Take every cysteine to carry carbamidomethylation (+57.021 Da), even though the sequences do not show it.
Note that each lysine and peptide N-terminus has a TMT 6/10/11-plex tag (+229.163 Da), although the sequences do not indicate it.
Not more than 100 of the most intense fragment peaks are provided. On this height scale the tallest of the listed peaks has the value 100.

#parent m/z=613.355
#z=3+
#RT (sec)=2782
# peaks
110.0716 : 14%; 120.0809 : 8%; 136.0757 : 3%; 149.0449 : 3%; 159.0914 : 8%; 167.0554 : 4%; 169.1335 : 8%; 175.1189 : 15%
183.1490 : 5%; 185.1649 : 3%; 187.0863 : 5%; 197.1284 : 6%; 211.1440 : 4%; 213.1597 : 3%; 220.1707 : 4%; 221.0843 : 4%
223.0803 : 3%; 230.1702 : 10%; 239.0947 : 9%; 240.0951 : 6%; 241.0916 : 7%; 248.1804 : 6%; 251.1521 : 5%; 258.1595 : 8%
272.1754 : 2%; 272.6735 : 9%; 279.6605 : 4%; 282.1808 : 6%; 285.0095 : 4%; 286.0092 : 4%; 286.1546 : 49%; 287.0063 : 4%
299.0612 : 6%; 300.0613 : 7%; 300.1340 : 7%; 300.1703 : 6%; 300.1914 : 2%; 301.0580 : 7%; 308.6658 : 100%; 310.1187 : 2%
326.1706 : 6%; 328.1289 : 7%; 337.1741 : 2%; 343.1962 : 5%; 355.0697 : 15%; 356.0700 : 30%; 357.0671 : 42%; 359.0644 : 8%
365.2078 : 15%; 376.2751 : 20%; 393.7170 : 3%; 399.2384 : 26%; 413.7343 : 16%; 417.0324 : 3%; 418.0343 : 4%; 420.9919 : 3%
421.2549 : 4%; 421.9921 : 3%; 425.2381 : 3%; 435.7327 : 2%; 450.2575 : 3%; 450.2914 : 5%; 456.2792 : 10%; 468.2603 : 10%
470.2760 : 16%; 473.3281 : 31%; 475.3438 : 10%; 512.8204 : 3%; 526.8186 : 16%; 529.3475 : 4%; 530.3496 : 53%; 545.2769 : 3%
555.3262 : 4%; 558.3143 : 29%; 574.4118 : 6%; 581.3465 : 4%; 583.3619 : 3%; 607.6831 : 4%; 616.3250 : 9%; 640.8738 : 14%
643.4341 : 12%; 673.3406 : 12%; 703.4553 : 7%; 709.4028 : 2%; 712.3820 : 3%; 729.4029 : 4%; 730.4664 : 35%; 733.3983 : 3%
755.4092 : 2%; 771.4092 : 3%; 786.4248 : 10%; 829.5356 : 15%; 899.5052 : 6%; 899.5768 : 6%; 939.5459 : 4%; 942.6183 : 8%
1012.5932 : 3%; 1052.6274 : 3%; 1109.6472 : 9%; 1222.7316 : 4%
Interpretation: RDDIPLLIDHFVR [high]
Formula: C81[13C]4H137N22[15N]O22
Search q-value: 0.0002
Peak identities:
- 110.0716: imm. H
- 120.0809: imm. F
- 175.1189: y1
- 230.1702: whole tag
- 251.1521: b2++
- 279.6605: y4++
- 308.6658: b3++
- 326.1706: internal DIP
- 337.1741: y5++
- 365.2078: b4++
- 393.7170: y6++
- 413.7343: b5++
- 421.2549: y3
- 450.2575: y7++
- 470.2760: b6++
- 526.8186: b7++
- 555.3262: y9++
- 558.3143: y4
- 583.3619: b8++
- 607.6831: parent-NH3+++
- 616.3250: b3
- 640.8738: b9++
- 673.3406: y5
- 709.4028: b10++
- 712.3820: b4-NH3
- 729.4029: b4
- 786.4248: y6
- 899.5052: y7
- 939.5459: b6
- 1012.5932: y8
- 1052.6274: b7
- 1109.6472: y9
- 1222.7316: y10

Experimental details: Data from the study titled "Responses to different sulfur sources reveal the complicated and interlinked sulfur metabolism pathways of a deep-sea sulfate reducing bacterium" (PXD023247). Sample origin: Oceanidesulfovibrio marinus. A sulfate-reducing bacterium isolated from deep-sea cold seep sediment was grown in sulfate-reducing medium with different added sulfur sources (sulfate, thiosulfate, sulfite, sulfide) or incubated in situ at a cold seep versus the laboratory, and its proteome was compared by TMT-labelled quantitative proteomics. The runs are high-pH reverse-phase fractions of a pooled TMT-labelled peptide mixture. Sample details: run type: fraction series; strain: CS1; material: cells. The digest was prepared with trypsin. Instrument: Q Exactive Plus (fragmentation by HCD).